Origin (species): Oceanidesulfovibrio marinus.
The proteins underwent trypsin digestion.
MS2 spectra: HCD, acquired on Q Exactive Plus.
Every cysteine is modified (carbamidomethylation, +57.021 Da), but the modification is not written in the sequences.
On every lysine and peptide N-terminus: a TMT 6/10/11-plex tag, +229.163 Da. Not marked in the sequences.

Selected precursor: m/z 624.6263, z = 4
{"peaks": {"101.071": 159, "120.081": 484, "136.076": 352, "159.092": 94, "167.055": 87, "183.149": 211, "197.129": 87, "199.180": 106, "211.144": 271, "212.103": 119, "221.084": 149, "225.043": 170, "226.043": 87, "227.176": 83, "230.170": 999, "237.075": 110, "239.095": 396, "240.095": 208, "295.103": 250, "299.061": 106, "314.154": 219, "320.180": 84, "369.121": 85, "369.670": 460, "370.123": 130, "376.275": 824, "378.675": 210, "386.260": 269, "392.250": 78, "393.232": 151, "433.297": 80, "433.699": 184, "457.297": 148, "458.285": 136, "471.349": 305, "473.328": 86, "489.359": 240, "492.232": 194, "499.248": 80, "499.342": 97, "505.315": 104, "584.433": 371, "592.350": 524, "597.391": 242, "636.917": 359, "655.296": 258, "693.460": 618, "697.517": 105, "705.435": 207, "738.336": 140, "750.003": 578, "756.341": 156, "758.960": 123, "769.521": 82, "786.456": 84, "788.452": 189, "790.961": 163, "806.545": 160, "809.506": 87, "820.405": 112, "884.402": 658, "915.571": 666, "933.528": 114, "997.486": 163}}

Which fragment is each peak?
376.275: y1, 505.315: y2, 592.350: y3, 705.435: y4, 915.571: y6, 458.285: y6^2+, 636.917: y7^2+, 693.460: y8^2+, 750.003: y9^2+, 806.545: y10^2+, 492.232: b2, 655.296: b3, 756.341: b4, 884.402: b5, 997.486: b6, 790.961: b9^2+, 738.336: b4-H2O, 820.405: b5-CH4SO, 183.149: internal-PL-CO, 199.180: internal-IL-CO, 211.144: internal-PL, 227.176: internal-IL, 471.349: internal-LK, 584.433: internal-LLK, 697.517: internal-ILLK, 101.071: Imm-Q, 136.076: Imm-Y, 230.170: intact tag

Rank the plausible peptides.
  M[Oxidation]DYTQILLKPLISEK 99%

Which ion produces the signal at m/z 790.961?
m/z 790.961, ion b9^2+, the first 9 residues (MDYTQILLK), charge 2+.